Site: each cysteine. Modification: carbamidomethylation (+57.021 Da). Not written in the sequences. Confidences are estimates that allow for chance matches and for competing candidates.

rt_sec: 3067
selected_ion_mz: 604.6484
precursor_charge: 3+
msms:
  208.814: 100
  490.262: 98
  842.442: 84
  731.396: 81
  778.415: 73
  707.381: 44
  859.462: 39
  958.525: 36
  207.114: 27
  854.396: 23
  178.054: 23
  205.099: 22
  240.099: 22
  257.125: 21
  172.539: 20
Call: FSFAGSSGLVQQLTNGAK
Confidence: 60%
Alternative assignments: none
Observed mass: 1810.923 Da
Interpreted peaks:
490.262 y5
731.396 y7
859.462 y8
958.525 y9
854.396 b9
842.442 y8-NH3
707.381 y15-NH3++
207.114 a2
257.125 int. QQ

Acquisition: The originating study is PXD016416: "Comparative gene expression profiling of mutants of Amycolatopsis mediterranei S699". The analysed material came from Amycolatopsis mediterranei S699. Digest: trypsin. Spectrometer: Q Exactive.